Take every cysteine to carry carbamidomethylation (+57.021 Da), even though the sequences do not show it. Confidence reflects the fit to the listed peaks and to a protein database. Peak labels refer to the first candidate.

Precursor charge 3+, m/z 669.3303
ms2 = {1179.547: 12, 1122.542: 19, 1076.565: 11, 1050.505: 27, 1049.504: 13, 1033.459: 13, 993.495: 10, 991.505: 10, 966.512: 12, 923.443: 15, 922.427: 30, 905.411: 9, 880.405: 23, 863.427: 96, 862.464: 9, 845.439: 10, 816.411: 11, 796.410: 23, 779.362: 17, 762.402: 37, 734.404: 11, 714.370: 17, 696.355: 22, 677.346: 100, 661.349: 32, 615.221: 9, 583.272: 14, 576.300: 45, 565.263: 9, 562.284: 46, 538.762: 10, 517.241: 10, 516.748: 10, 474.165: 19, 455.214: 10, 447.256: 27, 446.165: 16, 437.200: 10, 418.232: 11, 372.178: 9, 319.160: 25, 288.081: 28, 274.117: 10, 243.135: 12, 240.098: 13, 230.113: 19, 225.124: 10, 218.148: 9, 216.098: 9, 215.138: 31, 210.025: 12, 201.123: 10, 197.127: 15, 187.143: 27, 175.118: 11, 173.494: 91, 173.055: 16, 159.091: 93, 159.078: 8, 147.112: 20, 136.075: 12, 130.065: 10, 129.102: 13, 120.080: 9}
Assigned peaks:
y_1 +K: 147.112
y_2 +A: 218.148
y_5 +TGA: 447.256
y_6 +D: 562.284
y_7 +V: 661.349
y_8 +T: 762.402
y_9 +C: 922.427
y_10 +Q: 1050.505
y_11 +E: 1179.547
b_2 +EL: 243.135
b_3 +E: 372.178
b_6 +TQL: 714.370
y_1-18: 129.102
y_2-17: 201.123
y_9-17: 905.411
y_10-17: 1033.459
y_10-18^2: 516.748
y_10-17^2: 517.241
b_2-18: 225.124
b_4-18: 455.214
b_5-18: 583.272
b_6-18: 696.355
a_2: 215.138
int. TGA: 230.113
Possible sequences:
#1 ELETQLLEQCTVDTGAAK	99%
Elemental formula: C83H140N22O33S | Calculated monoisotopic mass: 2004.9674 Da | Mass error: +0.8 ppm | Intensity explained: 33% | Cleavages seen: 12 of 17 | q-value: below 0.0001 | Species: Mus musculus

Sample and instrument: The sample was taken from Mus musculus. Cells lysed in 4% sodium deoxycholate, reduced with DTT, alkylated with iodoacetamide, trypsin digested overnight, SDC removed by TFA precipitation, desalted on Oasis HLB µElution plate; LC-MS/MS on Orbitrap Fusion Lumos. Digestion enzyme: trypsin. Recorded with HCD fragmentation (instrument: Orbitrap Fusion Lumos).